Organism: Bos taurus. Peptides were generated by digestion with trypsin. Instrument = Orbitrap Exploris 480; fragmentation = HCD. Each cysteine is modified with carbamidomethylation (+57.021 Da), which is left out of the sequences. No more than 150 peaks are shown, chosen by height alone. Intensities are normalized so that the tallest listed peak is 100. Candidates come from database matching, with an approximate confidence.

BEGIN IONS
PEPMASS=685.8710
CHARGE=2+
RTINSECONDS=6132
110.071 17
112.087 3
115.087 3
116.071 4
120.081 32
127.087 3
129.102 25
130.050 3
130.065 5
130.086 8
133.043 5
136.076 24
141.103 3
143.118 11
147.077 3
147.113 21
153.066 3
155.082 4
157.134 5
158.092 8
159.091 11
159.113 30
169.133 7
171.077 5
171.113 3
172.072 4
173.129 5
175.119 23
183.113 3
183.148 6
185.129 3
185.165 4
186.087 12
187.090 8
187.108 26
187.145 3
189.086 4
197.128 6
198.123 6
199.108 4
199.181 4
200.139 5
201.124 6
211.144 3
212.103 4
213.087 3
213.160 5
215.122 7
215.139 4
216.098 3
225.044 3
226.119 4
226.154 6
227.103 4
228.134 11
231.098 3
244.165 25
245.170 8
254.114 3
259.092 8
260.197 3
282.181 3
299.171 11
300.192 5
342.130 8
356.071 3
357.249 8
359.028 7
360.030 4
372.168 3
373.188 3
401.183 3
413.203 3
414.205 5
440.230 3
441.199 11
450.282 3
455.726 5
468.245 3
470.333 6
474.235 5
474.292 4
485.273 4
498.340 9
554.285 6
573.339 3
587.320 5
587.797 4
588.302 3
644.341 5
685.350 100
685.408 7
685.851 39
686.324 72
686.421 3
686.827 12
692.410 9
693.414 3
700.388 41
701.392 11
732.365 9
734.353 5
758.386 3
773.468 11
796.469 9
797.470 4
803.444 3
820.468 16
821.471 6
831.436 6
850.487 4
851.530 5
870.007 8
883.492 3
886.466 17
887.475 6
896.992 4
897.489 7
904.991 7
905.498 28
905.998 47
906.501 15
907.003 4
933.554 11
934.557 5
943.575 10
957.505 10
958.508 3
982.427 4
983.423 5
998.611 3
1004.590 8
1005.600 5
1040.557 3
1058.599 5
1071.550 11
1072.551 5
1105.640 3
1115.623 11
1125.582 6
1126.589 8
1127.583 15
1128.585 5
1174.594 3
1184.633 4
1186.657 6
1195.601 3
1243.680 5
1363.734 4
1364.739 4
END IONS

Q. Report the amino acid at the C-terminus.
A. Lysine, written K.

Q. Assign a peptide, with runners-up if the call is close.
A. SVLNAWPEDVIK (99%)

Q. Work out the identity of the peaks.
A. 129.102 = y1-H2O | 130.086 = y1-NH3 | 147.113 = y1 | 159.091 = imm. W | 159.113 = a2 | 187.108 = b2 | 260.197 = y2 | 282.181 = b3-H2O | 299.171 = int. LNA | 300.192 = b3 | 342.130 = int. PED | 372.168 = int. NAW | 441.199 = int. PEDV | 468.245 = b5-NH3 | 474.292 = y4 | 485.273 = b5 | 554.285 = int. PEDVI | 700.388 = y6 | 701.392 = y6 isotope | 886.466 = y7 | 887.475 = y7 isotope | 957.505 = y8 | 958.508 = y8 isotope | 1071.550 = y9 | 1072.551 = y9 isotope | 1184.633 = y10